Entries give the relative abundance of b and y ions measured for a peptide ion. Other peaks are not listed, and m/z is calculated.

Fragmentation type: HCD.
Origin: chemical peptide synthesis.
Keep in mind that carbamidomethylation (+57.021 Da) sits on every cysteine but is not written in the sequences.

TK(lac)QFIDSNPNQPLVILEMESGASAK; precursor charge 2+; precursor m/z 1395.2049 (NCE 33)
147.11 11 y(1)
218.15 10 y(2)
302.17 78 b(2)
305.18 20 y(3)
376.22 9 y(4)
430.23 100 b(3)
433.24 16 y(5)
520.27 29 y(6)
577.30 53 b(4)
649.32 20 y(7)
690.38 8 b(5)
780.36 41 y(8)
909.40 29 y(9)
1022.48 42 y(10)
1135.57 64 y(11)
1135.57 64 b(19)++
1234.63 11 y(12)
1444.77 53 y(14)
1555.78 10 b(13)
1783.93 32 y(17)

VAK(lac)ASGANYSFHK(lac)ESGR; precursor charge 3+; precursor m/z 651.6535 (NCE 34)
171.11 21 b(2)
175.12 14 y(1)
232.14 8 y(2)
319.17 29 y(3)
371.23 65 b(3)
386.20 2 b(8)++
393.20 19 y(6)++
442.27 4 b(4)
448.22 30 y(4)
466.73 2 y(7)++
510.25 10 y(8)++
511.25 2 b(10)++
591.78 16 y(9)++
648.33 56 y(5)
648.80 22 y(10)++
684.32 15 y(11)++
712.83 34 y(12)++
756.35 81 y(13)++
785.39 69 y(6)
791.87 69 y(14)++
891.92 13 y(15)++
927.44 5 y(16)++
932.46 50 y(7)
934.46 3 b(9)
1019.49 100 y(8)
1021.49 9 b(10)
1182.55 35 y(9)
1296.60 22 y(10)
1367.63 5 y(11)
1424.66 10 y(12)
1511.69 12 y(13)
1582.72 6 y(14)

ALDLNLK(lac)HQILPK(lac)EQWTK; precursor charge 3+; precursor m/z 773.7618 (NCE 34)
147.11 8 y(1)
185.13 29 b(2)
248.16 9 y(2)
300.16 36 b(3)
413.24 3 b(4)
434.24 10 y(3)
489.27 2 b(8)++
494.76 25 y(7)++
527.28 5 b(5)
553.30 5 b(9)++
562.30 11 y(4)
609.85 1 b(10)++
640.37 4 b(6)
691.34 12 y(5)
740.40 7 y(11)++
840.46 4 y(12)++
891.46 7 y(6)
897.00 1 y(13)++
954.02 3 y(14)++
977.54 7 b(8)
988.51 100 y(7)
1010.56 3 y(15)++
1036.56 2 b(16)++
1068.08 8 y(16)++
1101.59 25 y(8)
1105.60 21 b(9)
1124.62 1 y(17)++
1214.68 8 y(9)
1218.68 14 b(10)
1331.77 4 b(11)
1342.74 5 y(10)
1479.80 8 y(11)
1679.91 3 y(12)

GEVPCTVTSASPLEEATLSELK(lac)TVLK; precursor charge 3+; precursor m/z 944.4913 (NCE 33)
147.11 49 y(1)
187.07 56 b(2)
260.20 36 y(2)
286.14 46 b(3)
359.27 19 y(3)
460.31 58 y(4)
660.43 28 y(5)
773.51 44 y(6)
844.39 14 b(8)
902.56 45 y(7)
989.59 100 y(8)
1002.46 15 b(10)
1102.67 33 y(9)
1203.72 48 y(10)
1274.76 25 y(11)
1343.18 32 b(25)++
1403.80 16 y(12)

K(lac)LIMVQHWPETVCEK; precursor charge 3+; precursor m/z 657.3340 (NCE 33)
147.11 54 y(1)
276.16 13 y(2)
314.21 100 b(2)
427.29 58 b(3)
461.76 15 b(7)++
524.74 20 y(8)++
558.33 15 b(4)
785.46 11 b(6)
922.52 24 b(7)

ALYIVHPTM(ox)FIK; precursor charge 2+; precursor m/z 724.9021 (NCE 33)
147.11 21 y(1)
185.13 40 b(2)
260.20 9 y(2)
348.19 100 b(3)
407.27 7 y(3)
445.23 13 y(7)++
461.28 36 b(4)
494.77 5 y(8)++
551.31 6 y(9)++
554.30 6 y(4)
560.34 8 b(5)
632.84 12 y(10)++
655.35 13 y(5)
697.40 20 b(6)
752.40 84 y(6)
889.46 46 y(7)
988.53 41 y(8)
1042.54 9 b(9)
1101.61 15 y(9)
1189.61 11 b(10)
1264.68 10 y(10)
1302.69 4 b(11)

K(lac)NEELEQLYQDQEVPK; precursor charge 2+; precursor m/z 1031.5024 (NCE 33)
147.11 30 y(1)
244.17 100 y(2)
315.17 63 b(2)
343.23 17 y(3)
444.21 57 b(3)
472.28 6 y(4)
573.25 30 b(4)
600.34 15 y(5)
686.34 12 b(5)
715.36 14 y(6)
815.38 8 b(6)
843.42 14 y(7)
943.44 6 b(7)
1006.48 35 y(8)
1056.52 8 b(8)
1119.57 20 y(9)
1247.63 18 y(10)
1376.67 23 y(11)
1489.75 12 y(12)
1618.80 6 y(13)

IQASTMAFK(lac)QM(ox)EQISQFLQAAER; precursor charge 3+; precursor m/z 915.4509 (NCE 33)
175.12 17 y(1)
242.15 38 b(2)
304.16 12 y(2)
313.19 15 b(3)
375.20 18 y(3)
400.22 3 b(4)
446.24 31 y(4)
501.27 2 b(5)
574.29 28 y(5)
632.31 4 b(6)
663.32 1 b(11)++
687.38 30 y(6)
703.34 5 b(7)
834.45 38 y(7)
848.41 1 b(14)++
850.41 5 b(8)
947.97 1 y(15)++
962.51 25 y(8)
1049.54 100 y(9)
1050.53 51 b(9)
1162.62 37 y(10)
1178.59 4 b(10)
1290.68 17 y(11)
1325.62 1 b(11)
1419.72 14 y(12)
1454.67 2 b(12)
1566.76 5 y(13)
1694.82 2 y(14)
1695.81 3 b(14)
1894.93 1 y(15)

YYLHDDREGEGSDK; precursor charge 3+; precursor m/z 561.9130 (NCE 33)
147.11 19 y(1)
262.14 9 y(2)
327.13 34 b(2)
349.17 3 y(3)
406.19 11 y(4)
439.20 8 y(8)++
440.22 2 b(3)
496.72 22 y(9)++
535.24 2 y(5)
554.23 26 y(10)++
575.25 1 b(9)++
577.28 2 b(4)
592.26 4 y(6)
622.76 100 y(11)++
639.77 3 b(10)++
668.28 2 b(11)++
679.30 80 y(12)++
692.30 4 b(5)
711.80 1 b(12)++
721.30 3 y(7)
760.83 24 y(13)++
769.31 7 b(13)++
807.33 1 b(6)
877.40 6 y(8)
992.43 11 y(9)
1107.45 21 y(10)
1244.51 4 y(11)

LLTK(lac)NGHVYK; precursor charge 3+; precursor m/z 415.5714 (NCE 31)
147.11 53 y(1)
227.18 35 b(2)
273.66 2 y(4)++
302.17 40 y(5)++
310.18 48 y(2)
321.69 1 b(5)++
328.22 1 b(3)
359.19 15 y(6)++
409.24 30 y(3)
459.25 27 y(7)++
468.27 2 b(8)++
509.77 100 y(8)++
528.34 1 b(4)
546.30 11 y(4)
549.80 2 b(9)++
566.31 17 y(9)++
603.32 26 y(5)
717.37 90 y(6)
836.46 1 b(7)
917.48 23 y(7)
1018.53 9 y(8)

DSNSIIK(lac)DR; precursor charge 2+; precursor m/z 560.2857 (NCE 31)
175.12 44 y(1)
203.07 24 b(2)
290.15 15 y(2)
302.18 4 y(4)++
358.72 1 y(5)++
404.14 17 b(4)
473.23 5 b(8)++
490.26 39 y(3)
517.23 3 b(5)
603.35 100 y(4)
716.43 27 y(5)
803.46 43 y(6)
917.51 11 y(7)